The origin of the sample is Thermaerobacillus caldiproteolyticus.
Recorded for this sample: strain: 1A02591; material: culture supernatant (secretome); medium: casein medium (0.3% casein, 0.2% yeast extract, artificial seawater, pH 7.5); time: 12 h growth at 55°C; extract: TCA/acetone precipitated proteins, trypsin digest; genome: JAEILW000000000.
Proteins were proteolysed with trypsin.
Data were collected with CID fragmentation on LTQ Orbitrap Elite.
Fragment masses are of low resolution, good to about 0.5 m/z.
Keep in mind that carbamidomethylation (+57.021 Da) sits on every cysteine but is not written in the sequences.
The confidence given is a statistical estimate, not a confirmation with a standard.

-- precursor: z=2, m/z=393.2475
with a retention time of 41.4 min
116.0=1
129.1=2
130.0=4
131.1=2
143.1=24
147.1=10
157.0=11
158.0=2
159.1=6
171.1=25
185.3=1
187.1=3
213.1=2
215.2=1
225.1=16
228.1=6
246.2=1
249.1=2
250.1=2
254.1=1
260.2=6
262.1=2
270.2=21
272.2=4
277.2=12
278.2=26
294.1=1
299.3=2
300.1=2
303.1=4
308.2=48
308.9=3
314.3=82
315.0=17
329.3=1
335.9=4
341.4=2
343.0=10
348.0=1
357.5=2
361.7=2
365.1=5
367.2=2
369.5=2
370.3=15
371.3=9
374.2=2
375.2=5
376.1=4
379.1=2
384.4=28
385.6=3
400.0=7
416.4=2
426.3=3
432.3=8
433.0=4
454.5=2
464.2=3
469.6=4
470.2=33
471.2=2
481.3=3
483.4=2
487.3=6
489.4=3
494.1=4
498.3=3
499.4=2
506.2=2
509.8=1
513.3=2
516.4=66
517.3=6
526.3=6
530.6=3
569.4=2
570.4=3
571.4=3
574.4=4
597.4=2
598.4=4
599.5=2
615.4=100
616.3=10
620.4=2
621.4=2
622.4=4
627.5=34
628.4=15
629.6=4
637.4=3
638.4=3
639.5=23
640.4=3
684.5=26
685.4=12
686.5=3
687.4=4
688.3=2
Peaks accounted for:
ion	m/z
y1+	147.1
y2+	260.2
y4+	516.4
y5+	615.4
y5++	308.2
b2+	171.1
b3+	270.2
b5+	526.3
b6+	639.5
y1-H2O+	129.1
y5-NH3+	598.4
b6-H2O+	621.4
b6-NH3+	622.4
a2+	143.1
y3-H2O+ or a4+	370.3
parent-H2O++	384.4
y4+ isotope	517.3
y5-NH3+ isotope	599.5
y5+ isotope	616.3
b6+ isotope	640.4
Top hit: GLVQQIK
Match confidence: highly likely
Molecular formula: C35H64N10O10
Theoretical neutral mass: 784.4807 Da
Precursor error: -0.3 ppm
Share of listed intensity explained: 45%
Bond coverage: 4 of 6
Measured neutral mass: 784.480 Da